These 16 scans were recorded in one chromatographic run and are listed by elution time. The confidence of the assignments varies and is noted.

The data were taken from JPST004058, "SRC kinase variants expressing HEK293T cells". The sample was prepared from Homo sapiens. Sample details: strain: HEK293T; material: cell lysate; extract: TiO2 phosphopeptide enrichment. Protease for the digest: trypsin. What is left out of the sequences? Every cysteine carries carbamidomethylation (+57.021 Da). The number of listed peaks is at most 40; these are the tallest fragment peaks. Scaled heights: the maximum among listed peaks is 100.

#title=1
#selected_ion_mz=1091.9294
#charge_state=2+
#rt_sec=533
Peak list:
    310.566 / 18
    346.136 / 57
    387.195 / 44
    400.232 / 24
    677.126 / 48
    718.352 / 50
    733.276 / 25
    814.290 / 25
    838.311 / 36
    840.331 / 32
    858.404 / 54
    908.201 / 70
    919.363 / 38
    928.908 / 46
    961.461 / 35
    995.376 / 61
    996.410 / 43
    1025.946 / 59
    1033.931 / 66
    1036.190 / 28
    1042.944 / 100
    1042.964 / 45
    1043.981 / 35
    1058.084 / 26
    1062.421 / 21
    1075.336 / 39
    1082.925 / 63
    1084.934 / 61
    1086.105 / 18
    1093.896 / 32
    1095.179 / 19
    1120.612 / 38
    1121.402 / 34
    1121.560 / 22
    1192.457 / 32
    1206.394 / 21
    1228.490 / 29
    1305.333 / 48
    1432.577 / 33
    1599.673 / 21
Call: SSGNSSSSGSGSGSTS[Phospho]AGSSSPGAR (65%) or SSGNSSSSGSGSGST[Phospho]SAGSSSPGAR (5%) or SSGNSSSSGSGSGSTSAGSSS[Phospho]PGAR (5%)
Same sequence; the site is what is uncertain.
Labelled peaks, assuming the first: 346.136 -> b4+, 400.232 -> y4+, 718.352 -> y8+, 733.276 -> b9-H2O+, 838.311 -> b10+, 858.404 -> y10-H3PO4+, 919.363 -> y21++, 1042.944 -> p-H3PO4++, 1082.925 -> p-H2O++, 1432.577 -> y16+

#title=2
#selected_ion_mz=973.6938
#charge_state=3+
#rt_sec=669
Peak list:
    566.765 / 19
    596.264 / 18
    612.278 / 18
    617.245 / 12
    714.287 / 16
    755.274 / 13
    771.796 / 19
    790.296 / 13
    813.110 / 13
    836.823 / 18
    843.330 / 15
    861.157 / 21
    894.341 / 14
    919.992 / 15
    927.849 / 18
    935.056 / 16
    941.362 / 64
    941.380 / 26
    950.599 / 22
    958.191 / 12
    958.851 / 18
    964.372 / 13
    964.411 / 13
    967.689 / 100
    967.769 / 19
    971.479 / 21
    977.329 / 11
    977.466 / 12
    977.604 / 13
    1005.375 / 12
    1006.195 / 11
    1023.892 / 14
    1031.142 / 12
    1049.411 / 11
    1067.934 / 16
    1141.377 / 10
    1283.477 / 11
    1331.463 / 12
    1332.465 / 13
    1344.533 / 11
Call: EKEDDEEEEDEDAS[Phospho]GGDQDQEERR (60%)
Labelled peaks: 617.245 -> b5+, 714.287 -> y12++, 771.796 -> y13++, 967.689 -> p-H2O+++, 1331.463 -> y22++

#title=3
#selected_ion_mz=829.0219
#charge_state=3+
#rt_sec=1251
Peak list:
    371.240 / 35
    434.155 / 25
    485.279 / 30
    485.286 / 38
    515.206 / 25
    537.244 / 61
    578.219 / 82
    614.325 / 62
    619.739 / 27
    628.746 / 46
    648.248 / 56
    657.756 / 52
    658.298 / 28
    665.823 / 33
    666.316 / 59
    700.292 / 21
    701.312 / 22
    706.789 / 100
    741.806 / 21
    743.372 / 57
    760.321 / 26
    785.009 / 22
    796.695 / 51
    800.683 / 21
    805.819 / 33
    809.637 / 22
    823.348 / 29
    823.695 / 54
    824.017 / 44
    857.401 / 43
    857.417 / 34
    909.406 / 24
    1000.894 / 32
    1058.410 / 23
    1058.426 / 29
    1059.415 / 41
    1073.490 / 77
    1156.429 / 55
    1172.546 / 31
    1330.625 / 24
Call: S[Phospho]REQSSEAAETGVSENEENPVR (45%) or SREQS[Phospho]SEAAETGVSENEENPVR (25%) or SREQSS[Phospho]EAAETGVSENEENPVR (25%)
Same sequence; the site is what is uncertain.
Labelled peaks, assuming the first: 371.240 -> y3+, 434.155 -> b7-NH3++, 485.286 -> y4+, 537.244 -> y9++, 578.219 -> b10++, 614.325 -> y5+, 619.739 -> b11-H2O++, 628.746 -> b11++, 648.248 -> b12-H2O++, 665.823 -> y12++, 701.312 -> b14-H3PO4++, 706.789 -> b13++, 741.806 -> b14-NH3++, 743.372 -> y6+, 805.819 -> b15-H2O++, 823.348 -> p-NH3+++, 857.417 -> y7+, 909.406 -> y17++, 1000.894 -> b18++, 1073.490 -> y9+, 1172.546 -> y10+, 1330.625 -> y12+

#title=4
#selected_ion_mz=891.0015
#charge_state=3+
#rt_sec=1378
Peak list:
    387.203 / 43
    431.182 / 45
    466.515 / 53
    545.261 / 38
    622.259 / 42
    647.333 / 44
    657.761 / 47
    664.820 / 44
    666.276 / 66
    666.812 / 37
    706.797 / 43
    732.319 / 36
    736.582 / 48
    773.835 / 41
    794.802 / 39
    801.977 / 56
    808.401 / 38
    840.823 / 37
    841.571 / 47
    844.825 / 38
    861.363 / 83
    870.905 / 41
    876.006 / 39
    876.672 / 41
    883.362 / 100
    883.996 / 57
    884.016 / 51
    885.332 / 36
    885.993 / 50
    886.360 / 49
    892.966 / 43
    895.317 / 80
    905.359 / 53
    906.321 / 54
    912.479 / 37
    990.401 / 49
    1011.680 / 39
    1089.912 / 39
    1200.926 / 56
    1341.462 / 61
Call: RVS[Phospho]VCAETY[Phospho]NPDEEEEDTDPR (45%) or RVSVCAET[Phospho]Y[Phospho]NPDEEEEDTDPR (35%) or RVS[Phospho]VCAET[Phospho]YNPDEEEEDTDPR (5%)
Same sequence; the site is what is uncertain.
Labelled peaks, assuming the first: 387.203 -> y3+, 431.182 -> y7++, 657.761 -> y11-NH3++, 666.276 -> y11++, 732.319 -> y6+, 861.363 -> y7+, 885.332 -> p-NH3+++, 895.317 -> y14++, 990.401 -> y8+

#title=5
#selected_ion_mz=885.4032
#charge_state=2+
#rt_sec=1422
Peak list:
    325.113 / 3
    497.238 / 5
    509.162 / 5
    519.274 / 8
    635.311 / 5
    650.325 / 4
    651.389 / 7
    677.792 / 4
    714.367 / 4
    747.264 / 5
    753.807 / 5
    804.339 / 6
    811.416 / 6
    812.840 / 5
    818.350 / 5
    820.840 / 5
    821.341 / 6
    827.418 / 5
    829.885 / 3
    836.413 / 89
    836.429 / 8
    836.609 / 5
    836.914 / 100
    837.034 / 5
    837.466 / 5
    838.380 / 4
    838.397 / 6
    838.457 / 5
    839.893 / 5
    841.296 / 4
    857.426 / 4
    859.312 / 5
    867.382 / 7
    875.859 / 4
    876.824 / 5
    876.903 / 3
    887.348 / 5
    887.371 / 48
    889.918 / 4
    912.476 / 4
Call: RGPQLVCTGS[Phospho]DDGTVK (85%)
Labelled peaks: 519.274 -> y5+, 651.389 -> b6+, 753.807 -> b14-H2O++, 811.416 -> b7+, 836.413 -> p-H3PO4++, 836.914 -> p-H3PO4++ M+1, 841.296 -> y8-NH3+, 912.476 -> b8+

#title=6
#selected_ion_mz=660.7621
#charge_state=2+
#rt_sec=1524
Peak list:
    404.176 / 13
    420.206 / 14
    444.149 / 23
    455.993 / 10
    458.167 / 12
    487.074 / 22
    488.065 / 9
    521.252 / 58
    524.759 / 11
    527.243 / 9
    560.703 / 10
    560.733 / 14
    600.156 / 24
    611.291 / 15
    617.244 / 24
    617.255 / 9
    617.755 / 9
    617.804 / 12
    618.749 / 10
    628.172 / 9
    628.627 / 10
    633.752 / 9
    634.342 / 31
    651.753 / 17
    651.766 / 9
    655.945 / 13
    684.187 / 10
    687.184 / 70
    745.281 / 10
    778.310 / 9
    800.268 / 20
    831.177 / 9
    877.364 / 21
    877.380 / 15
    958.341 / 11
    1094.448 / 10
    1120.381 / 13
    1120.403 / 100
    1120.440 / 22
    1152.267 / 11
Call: SIY[Phospho]Y[Phospho]ITGESK (99%)
Labelled peaks: 420.206 -> y4+, 444.149 -> b3+, 458.167 -> int(Y[Phospho]IT), 521.252 -> y5+, 560.703 -> y8++, 617.244 -> y9++, 634.342 -> y6+, 651.753 -> p-H2O++, 687.184 -> b4+, 800.268 -> b5+, 877.364 -> y7+, 958.341 -> b7+, 1120.403 -> y8+

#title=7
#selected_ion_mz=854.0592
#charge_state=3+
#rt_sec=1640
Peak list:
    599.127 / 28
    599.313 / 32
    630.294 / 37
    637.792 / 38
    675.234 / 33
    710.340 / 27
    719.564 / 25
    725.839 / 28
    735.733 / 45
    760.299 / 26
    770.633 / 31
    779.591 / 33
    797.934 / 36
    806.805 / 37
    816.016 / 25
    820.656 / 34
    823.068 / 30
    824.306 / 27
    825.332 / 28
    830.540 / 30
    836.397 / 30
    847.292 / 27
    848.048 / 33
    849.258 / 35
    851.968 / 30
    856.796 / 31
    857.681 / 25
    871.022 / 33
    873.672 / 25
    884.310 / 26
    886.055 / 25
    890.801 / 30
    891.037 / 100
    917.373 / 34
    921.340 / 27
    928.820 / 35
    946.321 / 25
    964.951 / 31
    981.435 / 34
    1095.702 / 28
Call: DRDLVTEDTGVRNEAQEEIY[Phospho]K (60%)
Labelled peaks: 599.313 -> b5+, 836.397 -> b15++, 848.048 -> p-H2O+++, 964.951 -> b17++, 981.435 -> y16++

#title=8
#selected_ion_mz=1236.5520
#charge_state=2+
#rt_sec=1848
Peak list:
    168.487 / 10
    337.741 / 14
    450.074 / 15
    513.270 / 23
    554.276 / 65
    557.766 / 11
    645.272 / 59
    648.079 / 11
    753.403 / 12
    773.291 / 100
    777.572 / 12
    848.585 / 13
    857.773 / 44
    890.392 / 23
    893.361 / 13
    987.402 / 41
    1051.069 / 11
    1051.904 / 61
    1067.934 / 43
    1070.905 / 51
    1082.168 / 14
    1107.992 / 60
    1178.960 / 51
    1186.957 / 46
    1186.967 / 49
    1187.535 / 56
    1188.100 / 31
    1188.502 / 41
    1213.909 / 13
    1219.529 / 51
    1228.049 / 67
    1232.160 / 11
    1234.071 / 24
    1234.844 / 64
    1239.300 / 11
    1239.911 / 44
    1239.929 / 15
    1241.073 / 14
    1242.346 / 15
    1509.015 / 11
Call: MQQENMKPQEQLTLEPY[Phospho]ER (60%)
Labelled peaks: 773.291 -> y5+, 890.392 -> b7+, 987.402 -> y7+, 1228.049 -> p-NH3++

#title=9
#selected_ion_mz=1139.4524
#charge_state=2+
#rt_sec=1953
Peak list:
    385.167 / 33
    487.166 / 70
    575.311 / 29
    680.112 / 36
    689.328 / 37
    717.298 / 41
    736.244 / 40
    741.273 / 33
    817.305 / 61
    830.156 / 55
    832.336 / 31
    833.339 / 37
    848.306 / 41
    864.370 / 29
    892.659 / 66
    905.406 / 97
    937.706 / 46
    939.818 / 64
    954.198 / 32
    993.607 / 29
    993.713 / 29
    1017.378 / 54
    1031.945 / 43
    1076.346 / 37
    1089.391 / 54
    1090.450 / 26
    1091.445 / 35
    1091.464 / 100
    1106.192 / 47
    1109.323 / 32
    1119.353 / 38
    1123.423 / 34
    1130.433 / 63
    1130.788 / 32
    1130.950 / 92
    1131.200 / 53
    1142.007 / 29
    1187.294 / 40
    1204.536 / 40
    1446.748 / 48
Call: FVINY[Phospho]DYPNS[Phospho]SEDYVHR (75%) or FVINY[Phospho]DY[Phospho]PNSSEDYVHR (10%)
Same sequence; the site is what is uncertain.
Labelled peaks, assuming the first: 689.328 -> y5+, 717.298 -> b5+, 832.336 -> b6+, 905.406 -> y7+, 1090.450 -> p-H3PO4++, 1130.433 -> p-H2O++, 1130.950 -> p-NH3++

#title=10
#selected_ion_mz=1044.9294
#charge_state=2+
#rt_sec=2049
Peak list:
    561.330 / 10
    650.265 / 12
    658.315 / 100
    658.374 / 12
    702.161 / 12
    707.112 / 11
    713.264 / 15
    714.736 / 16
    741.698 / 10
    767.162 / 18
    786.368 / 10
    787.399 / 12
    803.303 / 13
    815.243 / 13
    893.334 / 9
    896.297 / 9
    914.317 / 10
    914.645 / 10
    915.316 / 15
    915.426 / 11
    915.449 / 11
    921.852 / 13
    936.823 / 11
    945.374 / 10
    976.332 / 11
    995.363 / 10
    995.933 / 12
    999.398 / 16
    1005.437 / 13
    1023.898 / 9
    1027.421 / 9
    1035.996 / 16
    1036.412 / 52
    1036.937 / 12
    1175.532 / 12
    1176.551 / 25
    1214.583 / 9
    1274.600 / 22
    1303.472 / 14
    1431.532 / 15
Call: SLGY[Phospho]AY[Phospho]VNFQQPADAER (85%)
Labelled peaks: 658.315 -> y6+, 786.368 -> y7+, 815.243 -> b6+, 896.297 -> b7-H2O+, 914.317 -> b7+, 995.933 -> p-H3PO4++, 1036.412 -> p-NH3++, 1175.532 -> y10+, 1274.600 -> y11+, 1303.472 -> b10+, 1431.532 -> b11+

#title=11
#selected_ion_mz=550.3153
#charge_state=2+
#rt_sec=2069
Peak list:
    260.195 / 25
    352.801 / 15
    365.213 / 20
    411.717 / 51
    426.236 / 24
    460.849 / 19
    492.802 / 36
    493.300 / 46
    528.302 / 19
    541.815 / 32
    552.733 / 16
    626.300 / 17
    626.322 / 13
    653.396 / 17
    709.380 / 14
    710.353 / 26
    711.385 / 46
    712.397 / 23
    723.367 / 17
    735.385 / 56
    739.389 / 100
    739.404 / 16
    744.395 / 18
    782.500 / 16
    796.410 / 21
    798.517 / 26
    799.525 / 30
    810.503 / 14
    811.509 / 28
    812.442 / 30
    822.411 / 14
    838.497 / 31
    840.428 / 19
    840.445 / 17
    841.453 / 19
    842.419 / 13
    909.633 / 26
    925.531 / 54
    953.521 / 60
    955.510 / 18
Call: DWRPAITIK (85%)
Labelled peaks: 260.195 -> y2+, 411.717 -> b7-H2O++, 492.802 -> y8++, 626.300 -> b5+, 739.389 -> b6+, 798.517 -> y7+, 812.442 -> a7+, 822.411 -> b7-H2O+, 840.428 -> b7+, 953.521 -> b8+

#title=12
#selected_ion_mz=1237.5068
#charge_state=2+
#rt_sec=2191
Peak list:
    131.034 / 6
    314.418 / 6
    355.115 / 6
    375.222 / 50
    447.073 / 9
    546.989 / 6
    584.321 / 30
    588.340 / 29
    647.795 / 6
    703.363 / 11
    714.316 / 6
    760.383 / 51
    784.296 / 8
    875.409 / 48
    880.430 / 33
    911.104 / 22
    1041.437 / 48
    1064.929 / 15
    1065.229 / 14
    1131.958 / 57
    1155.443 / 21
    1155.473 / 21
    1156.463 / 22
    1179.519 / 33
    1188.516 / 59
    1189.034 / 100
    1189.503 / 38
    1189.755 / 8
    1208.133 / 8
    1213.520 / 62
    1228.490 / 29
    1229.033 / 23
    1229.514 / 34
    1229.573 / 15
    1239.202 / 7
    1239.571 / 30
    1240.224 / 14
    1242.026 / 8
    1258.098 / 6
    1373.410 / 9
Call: NPY[Phospho]LLSEEEDDDVDGDVNVEK (80%) or NPYLLS[Phospho]EEEDDDVDGDVNVEK (10%)
Same sequence; the site is what is uncertain.
Labelled peaks, assuming the first: 375.222 -> y3+, 588.340 -> y5+, 703.363 -> y6+, 760.383 -> y7+, 875.409 -> y8+, 1131.958 -> y19++, 1155.473 -> b9+, 1188.516 -> p-H3PO4++, 1228.490 -> p-H2O++

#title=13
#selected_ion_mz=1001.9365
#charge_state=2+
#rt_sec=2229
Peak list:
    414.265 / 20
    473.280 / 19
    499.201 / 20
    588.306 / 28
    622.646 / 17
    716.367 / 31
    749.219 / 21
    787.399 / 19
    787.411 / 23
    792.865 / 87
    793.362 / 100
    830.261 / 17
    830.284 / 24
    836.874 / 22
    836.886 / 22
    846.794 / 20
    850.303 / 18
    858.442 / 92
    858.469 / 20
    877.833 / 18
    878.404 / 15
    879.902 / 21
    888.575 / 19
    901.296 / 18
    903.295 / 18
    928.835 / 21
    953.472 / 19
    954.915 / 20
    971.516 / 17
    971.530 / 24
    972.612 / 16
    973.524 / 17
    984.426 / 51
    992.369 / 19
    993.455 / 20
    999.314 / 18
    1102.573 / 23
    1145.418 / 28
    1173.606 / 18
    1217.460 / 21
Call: DESSPY[Phospho]AAMLAAQDVAQR (98%)
Labelled peaks: 473.280 -> y4+, 588.306 -> y5+, 716.367 -> y6+, 787.411 -> y7+, 792.865 -> y14++, 793.362 -> y14++ M+1, 830.261 -> b7+, 858.442 -> y8+, 879.902 -> y16++, 901.296 -> b8+, 971.530 -> y9+, 1102.573 -> y10+, 1145.418 -> b10+, 1173.606 -> y11+

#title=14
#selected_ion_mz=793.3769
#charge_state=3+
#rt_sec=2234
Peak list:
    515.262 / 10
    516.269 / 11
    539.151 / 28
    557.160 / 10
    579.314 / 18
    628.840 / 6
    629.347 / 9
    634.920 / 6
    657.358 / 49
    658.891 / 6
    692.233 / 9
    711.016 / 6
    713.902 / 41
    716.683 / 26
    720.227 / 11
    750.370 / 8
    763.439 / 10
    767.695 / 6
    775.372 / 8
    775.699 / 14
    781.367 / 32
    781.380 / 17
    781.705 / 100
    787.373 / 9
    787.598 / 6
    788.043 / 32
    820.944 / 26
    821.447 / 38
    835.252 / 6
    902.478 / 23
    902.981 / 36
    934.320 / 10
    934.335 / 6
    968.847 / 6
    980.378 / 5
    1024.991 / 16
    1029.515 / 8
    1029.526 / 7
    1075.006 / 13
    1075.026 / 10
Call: ETTY[Phospho]YDVLGVKPNATQEELK (80%) or ET[Phospho]TYYDVLGVKPNATQEELK (5%)
Same sequence; the site is what is uncertain.
Labelled peaks, assuming the first: 515.262 -> y9++, 557.160 -> b4-H2O+, 579.314 -> y10++, 628.840 -> y11++, 657.358 -> y12++, 713.902 -> y13++, 716.683 -> y18+++, 720.227 -> b5-H2O+, 750.370 -> y19+++, 763.439 -> y14++, 787.373 -> p-H2O+++, 820.944 -> y15++, 821.447 -> y15++ M+1, 835.252 -> b6-H2O+, 902.478 -> y16++, 902.981 -> y16++ M+1, 934.320 -> b7-H2O+, 1029.526 -> y9+

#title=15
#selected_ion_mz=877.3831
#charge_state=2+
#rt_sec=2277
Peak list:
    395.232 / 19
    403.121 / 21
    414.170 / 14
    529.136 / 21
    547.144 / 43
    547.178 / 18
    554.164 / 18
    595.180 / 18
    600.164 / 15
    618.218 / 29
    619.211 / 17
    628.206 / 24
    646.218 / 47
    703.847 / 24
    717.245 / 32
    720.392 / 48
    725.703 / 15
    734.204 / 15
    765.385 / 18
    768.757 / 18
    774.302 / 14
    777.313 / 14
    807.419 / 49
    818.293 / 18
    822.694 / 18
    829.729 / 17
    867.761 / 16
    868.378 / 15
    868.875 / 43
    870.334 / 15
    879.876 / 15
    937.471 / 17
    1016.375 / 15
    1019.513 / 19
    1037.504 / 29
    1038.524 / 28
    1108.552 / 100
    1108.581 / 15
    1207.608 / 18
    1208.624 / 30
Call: Y[Phospho]SSEVATESPLDFTK (98%)
Labelled peaks: 395.232 -> y3+, 529.136 -> b4-H2O+, 547.144 -> b4+, 618.218 -> a5+, 628.206 -> b5-H2O+, 646.218 -> b5+, 703.847 -> y13-NH3++, 717.245 -> b6+, 720.392 -> y6+, 807.419 -> y7+, 818.293 -> b7+, 868.378 -> p-H2O++, 868.875 -> p-NH3++, 1016.375 -> b9-H2O+, 1019.513 -> y9-H2O+, 1037.504 -> y9+, 1108.552 -> y10+, 1207.608 -> y11+

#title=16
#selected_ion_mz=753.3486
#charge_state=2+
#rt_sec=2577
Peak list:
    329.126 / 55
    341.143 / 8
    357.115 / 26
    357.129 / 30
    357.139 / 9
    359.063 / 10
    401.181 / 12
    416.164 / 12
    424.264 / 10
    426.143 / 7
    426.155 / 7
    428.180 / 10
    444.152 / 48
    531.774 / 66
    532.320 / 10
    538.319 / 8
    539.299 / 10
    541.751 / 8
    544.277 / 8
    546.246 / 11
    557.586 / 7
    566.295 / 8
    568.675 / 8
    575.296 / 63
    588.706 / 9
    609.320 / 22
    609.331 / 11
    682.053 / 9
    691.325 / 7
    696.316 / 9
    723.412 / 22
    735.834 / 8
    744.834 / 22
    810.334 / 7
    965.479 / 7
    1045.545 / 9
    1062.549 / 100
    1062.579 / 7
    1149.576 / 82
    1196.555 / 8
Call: Y[Phospho]ISPDQLADLYK (90%)
Labelled peaks: 329.126 -> a2+, 341.143 -> int(PDQ), 357.115 -> b2+, 416.164 -> a3+, 426.143 -> b3-H2O+, 444.152 -> b3+, 531.774 -> y9++, 566.295 -> y10-H2O++, 575.296 -> y10++, 609.320 -> y5+, 744.834 -> p-NH3++, 965.479 -> y8+, 1062.549 -> y9+, 1149.576 -> y10+